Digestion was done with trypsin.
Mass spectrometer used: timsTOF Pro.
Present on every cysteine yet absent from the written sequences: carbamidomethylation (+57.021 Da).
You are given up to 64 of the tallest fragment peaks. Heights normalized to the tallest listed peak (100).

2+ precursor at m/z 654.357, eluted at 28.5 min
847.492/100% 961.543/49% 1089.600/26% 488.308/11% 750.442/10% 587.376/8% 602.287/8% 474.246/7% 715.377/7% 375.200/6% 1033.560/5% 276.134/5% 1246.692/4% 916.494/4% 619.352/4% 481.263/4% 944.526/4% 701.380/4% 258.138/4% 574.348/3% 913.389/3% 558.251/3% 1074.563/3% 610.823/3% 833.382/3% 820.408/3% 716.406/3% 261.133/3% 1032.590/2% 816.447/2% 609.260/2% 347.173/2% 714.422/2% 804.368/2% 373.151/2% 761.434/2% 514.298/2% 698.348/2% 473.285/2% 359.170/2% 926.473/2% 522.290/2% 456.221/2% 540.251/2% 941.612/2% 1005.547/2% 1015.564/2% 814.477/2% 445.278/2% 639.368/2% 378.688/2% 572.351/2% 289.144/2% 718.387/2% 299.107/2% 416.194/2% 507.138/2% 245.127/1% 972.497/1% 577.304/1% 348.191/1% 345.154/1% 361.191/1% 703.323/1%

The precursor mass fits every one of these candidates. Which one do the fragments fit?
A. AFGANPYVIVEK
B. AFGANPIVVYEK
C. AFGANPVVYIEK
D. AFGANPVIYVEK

A, namely AFGANPYVIVEK.

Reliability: firm
Fragment annotation: y4 = 488.31; y5 = 587.38; y6 = 750.44; y7 = 847.49; y8 = 961.54; y8(2+) = 481.26; y9 = 1032.59; y10 = 1089.60; b3 = 276.13; b4 = 347.17; b8 = 820.41; y8-NH3 = 944.53; y9-NH3 = 1015.56; b6-H2O = 540.25; b7-H2O = 703.32